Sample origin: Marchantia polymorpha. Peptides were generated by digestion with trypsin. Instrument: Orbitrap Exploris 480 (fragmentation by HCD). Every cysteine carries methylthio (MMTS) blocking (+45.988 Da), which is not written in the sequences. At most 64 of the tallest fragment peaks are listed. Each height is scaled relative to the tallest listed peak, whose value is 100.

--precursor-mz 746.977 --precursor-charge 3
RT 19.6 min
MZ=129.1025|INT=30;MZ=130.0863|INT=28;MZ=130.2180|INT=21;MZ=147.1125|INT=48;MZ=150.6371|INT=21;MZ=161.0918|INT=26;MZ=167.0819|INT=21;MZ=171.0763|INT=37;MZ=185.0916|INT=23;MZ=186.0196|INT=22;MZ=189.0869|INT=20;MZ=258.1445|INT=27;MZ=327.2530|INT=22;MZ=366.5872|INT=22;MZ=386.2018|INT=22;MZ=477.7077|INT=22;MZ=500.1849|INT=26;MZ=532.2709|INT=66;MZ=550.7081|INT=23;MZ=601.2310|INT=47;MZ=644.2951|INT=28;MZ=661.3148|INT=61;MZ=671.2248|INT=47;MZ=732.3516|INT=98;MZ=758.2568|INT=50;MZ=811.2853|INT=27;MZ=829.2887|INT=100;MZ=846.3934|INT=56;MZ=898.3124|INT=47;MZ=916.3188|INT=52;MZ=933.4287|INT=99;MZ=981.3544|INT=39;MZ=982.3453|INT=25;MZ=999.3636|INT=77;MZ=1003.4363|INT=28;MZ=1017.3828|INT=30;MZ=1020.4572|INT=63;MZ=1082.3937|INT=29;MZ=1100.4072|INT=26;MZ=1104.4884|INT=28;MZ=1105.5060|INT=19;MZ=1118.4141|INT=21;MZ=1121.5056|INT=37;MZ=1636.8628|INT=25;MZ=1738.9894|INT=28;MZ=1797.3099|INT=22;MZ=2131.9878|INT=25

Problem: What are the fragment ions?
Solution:
mz,ion
829.29,b8
933.43,y8
732.35,y6
999.36,b10-18
532.27,y4
1020.46,y9
661.31,y5
846.39,y7
916.32,b9
758.26,b7
147.11,y1
671.22,b6
898.31,b9-18
601.23,b12-18^2+
171.08,ST-18 internal
1121.51,y10
129.10,y1-18
1017.38,b10
1104.49,y10-17
1003.44,y9-17
130.09,y1-17
258.14,y2-17
811.29,b8-18
1100.41,b11-18
161.09,ST-28 internal
500.18,b10-18^2+
550.71,b11-18^2+
386.20,y3-17
1118.41,b11
189.09,ST internal

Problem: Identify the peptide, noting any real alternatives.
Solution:
  DSSDHESASTTTSSNAEEQQK	99%

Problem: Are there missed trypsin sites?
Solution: None present.

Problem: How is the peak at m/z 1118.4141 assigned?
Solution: For m/z 1118.4141, the assignment is b11: the first 11 residues (DSSDHESASTT), charge 1+.